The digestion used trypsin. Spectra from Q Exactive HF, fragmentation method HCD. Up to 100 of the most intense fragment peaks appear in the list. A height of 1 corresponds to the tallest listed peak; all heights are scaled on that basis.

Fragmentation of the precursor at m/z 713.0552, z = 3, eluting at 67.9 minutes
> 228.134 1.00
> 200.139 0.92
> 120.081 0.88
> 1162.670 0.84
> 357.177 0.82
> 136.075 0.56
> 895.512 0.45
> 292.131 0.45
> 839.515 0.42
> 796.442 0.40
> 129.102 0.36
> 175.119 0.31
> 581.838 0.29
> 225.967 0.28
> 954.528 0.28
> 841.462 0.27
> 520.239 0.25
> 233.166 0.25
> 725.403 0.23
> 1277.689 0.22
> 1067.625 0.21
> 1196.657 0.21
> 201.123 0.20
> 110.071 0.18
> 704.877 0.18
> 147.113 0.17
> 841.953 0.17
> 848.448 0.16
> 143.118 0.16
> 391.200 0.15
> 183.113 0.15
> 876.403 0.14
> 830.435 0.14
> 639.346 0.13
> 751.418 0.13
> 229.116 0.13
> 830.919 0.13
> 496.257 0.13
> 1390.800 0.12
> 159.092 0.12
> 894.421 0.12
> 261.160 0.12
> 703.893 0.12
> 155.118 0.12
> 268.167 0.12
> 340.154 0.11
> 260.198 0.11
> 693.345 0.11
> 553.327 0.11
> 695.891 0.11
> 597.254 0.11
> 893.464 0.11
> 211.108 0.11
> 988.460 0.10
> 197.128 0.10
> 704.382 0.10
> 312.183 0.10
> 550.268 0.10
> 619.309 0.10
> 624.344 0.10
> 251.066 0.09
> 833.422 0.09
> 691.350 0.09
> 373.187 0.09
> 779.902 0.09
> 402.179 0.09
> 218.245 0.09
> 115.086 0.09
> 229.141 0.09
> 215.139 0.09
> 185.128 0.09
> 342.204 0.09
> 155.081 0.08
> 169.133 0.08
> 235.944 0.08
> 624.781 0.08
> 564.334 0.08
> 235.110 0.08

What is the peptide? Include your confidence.
NLEVYQLDPAVVATALQHR
Match probability: 99%
Lower-ranked matches: n/a

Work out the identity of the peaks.
110.071,imm H
136.075,imm Y
175.119,y1
185.128,internal-AL
200.139,a2
211.108,b2-NH3
228.134,b2
268.167,internal-PAV
292.131,internal-YQ
312.183,y2
340.154,b3-NH3
342.204,internal-LEV
357.177,b3
391.200,internal-VYQ
520.239,internal-EVYQ
553.327,y4
581.838,y11++
619.309,b5
639.346,y12++
695.891,y13++
725.403,y6
751.418,y14-NH3++
796.442,y7
841.462,y15++
895.512,y8
1162.670,y11
1277.689,y12
1390.800,y13

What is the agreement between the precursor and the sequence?
Against the calculated m/z of 713.0515, the error is +5.2 ppm.